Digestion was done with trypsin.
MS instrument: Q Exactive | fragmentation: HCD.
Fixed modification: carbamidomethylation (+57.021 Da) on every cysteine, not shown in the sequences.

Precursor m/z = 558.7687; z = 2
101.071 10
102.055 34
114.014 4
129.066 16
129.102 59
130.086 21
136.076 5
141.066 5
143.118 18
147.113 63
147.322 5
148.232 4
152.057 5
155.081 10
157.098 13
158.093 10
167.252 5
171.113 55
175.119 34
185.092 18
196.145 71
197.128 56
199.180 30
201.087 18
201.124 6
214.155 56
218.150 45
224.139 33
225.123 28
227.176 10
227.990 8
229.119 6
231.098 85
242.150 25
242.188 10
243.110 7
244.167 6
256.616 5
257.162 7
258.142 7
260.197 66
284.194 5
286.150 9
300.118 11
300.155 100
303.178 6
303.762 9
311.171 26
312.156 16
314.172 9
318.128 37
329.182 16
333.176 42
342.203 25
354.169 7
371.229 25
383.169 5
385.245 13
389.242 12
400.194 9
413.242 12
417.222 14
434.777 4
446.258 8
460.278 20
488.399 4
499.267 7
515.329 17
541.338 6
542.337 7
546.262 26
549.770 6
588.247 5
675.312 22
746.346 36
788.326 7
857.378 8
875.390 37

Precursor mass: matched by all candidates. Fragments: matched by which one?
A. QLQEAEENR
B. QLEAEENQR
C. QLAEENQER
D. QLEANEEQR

Select B (QLEAEENQR).

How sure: near certain
Peak labels:
ion	m/z
y(1)+	175.119
y(2)+	303.178
y(3)+	417.222
y(4)+	546.262
y(5)+	675.312
y(6)+	746.346
y(7)+	875.390
b(2)+	242.150
y(1)-NH3+	158.093
y(2)-NH3+	286.150
y(3)-NH3+	400.194
y(7)-H2O+	857.378
b(2)-H2O+	224.139
b(2)-NH3+	225.123
b(3)-NH3+	354.169
a(1)+	101.071
a(2)+	214.155
parent-H2O++	549.770
internal LEA	314.172
immonium E	102.055